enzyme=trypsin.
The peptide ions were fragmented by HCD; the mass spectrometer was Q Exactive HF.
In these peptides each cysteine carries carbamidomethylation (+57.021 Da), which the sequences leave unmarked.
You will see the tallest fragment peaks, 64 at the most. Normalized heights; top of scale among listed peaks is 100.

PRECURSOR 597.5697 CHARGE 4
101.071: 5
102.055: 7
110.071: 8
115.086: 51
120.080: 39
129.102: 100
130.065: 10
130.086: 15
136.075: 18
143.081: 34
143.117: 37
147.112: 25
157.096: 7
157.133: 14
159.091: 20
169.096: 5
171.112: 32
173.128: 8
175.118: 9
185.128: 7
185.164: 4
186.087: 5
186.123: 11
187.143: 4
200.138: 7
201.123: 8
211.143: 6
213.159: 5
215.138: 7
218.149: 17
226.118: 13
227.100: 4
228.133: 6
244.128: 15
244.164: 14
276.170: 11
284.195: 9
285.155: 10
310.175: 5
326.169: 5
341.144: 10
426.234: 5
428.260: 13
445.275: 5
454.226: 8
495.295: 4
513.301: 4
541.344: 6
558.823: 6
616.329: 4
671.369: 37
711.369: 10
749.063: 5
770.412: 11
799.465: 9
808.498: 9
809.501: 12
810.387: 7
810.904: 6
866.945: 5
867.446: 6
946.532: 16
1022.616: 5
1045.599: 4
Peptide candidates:
1) AALGVDKIDSWDAVFKPENIAK (confident)
Modified residues: none
Precursor error: -1.5 ppm
Explained intensity: 54%
Bonds covered: 12 of 21
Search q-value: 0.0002
Peak labels:
* 102.055 = imm E
* 115.086 = a2
* 120.080 = imm F
* 129.102 = y1-H2O
* 130.086 = y1-NH3
* 143.081 = b2
* 147.112 = y1
* 159.091 = imm W
* 200.138 = y2-H2O
* 201.123 = y2-NH3
* 218.149 = y2
* 341.144 = int(PEN)
* 445.275 = y4
* 454.226 = int(PENI)
* 558.823 = y10 2+
* 616.329 = y11 2+
* 671.369 = y6
* 711.369 = y19 3+
* 749.063 = y20 3+
* 799.465 = y7
* 866.945 = y15 2+
* 867.446 = y15 2+ M+1
* 946.532 = y8
* 1045.599 = y9